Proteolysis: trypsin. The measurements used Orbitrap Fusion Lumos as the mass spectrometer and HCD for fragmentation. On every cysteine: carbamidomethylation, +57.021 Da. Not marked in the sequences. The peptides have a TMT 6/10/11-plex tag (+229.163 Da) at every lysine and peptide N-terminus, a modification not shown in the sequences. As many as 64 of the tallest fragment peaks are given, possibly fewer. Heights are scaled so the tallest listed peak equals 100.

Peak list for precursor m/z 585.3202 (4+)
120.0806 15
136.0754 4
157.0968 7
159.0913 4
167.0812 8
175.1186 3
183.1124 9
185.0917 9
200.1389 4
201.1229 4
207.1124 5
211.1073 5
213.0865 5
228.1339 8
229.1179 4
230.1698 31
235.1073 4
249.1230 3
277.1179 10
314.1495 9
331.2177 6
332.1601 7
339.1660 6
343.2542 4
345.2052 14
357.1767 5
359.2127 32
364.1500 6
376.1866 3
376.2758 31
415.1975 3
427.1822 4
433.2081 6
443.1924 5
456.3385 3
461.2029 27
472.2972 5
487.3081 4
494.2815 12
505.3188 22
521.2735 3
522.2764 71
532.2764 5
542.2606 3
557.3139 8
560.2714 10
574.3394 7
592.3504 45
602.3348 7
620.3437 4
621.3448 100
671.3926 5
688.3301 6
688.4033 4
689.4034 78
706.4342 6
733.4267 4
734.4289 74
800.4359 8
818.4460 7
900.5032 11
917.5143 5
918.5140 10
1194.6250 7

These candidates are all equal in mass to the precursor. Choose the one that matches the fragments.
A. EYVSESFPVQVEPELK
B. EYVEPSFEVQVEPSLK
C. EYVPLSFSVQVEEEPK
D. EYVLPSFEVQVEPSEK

Best fit: D
Matches (b and y ions) = 4 for A, 4 for B, 5 for C and 13 for D.

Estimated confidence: very high, 99%
Peak labels:
120.08: immonium F
136.08: immonium Y
157.10: int PS-CO
167.08: int PS-H2O
185.09: int PS
200.14: int VQ-CO
201.12: int EV-CO
207.11: int SF-CO
211.11: int EV-H2O
228.13: int VQ
229.12: int EV
230.17: intact tag
235.11: int SF
249.12: int FE-CO
277.12: int FE
314.15: int PSF-H2O
331.22: a1
332.16: int PSF
339.17: int EVQ-H2O
345.21: y4^2+
357.18: int EVQ
359.21: b1
364.15: int SFE
376.19: int FEV
376.28: y1
461.20: int PSFE
487.31: y2-H2O
494.28: a2
505.32: y2
522.28: b2
560.27: int PSFEV
574.34: y3-H2O
592.35: y3
621.34: b3
671.39: y4-H2O
688.33: int PSFEVQ
689.40: y4
706.43: a4
734.43: b4
800.44: y5-H2O
818.45: y5
900.50: b6-H2O
917.51: y6
918.51: b6
1194.63: b8